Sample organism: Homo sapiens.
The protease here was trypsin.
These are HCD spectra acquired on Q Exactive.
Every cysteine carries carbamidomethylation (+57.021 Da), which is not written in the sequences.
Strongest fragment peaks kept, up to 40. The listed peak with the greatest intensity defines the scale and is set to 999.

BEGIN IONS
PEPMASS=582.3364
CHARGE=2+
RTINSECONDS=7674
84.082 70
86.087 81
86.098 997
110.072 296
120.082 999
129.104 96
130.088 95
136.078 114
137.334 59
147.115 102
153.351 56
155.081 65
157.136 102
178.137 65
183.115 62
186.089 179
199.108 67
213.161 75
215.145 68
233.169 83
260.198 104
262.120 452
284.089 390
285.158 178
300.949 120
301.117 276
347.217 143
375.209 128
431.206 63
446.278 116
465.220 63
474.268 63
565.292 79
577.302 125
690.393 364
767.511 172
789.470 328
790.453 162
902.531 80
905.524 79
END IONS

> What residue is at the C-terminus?
The residue is lysine (K).

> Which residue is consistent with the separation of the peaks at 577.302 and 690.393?
The spacing comes out at 113.091. That corresponds to leucine or isoleucine (L/I), residue mass 113.084.

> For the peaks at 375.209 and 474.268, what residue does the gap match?
It works out to 99.059, which fits valine (V) (residue mass 99.068).

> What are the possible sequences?
1. GGFLVIMDALK (confidence 0.99)

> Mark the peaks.
y1 147.115; y2 260.198; y5 577.302; y6 690.393; y8 902.531; b3 262.120; b4 375.209; b5 474.268; y1-H2O 129.104; y1-NH3 130.088; a5 446.278; int(LV) 213.161; immonium K-NH3 84.082; immonium L/I 86.098; immonium F 120.082

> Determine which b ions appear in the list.
b3, b4 and b5.